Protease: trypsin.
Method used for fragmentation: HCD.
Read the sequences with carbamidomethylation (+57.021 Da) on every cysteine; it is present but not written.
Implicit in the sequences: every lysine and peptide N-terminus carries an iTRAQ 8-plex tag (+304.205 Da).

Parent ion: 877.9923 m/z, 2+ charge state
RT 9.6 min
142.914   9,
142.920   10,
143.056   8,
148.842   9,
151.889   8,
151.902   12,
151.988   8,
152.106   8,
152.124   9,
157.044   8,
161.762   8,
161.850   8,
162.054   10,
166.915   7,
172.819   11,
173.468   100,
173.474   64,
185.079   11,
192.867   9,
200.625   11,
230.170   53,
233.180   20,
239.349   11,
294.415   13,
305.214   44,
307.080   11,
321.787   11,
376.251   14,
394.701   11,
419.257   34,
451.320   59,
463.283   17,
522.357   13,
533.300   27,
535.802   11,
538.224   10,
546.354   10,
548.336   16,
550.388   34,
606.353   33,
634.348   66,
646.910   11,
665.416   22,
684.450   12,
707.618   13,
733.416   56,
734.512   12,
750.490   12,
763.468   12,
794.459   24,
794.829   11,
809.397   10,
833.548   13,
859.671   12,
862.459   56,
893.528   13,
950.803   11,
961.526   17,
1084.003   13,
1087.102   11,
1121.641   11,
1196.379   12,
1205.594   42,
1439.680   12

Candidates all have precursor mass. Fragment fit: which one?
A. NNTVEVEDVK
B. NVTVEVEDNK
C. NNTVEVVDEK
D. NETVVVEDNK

NNTVEVEDVK, candidate A. Matched b and y fragment ions: 13 for A, 2 for B, 10 for C and 2 for D.

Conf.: 0.99
Labelled peaks:
451.320,y1
550.388,y2
665.416,y3
794.459,y4
893.528,y5
1121.641,y7
419.257,b1
533.300,b2
634.348,b3
733.416,b4
862.459,b5
961.526,b6
1205.594,b8
606.353,a3
305.214,intact tag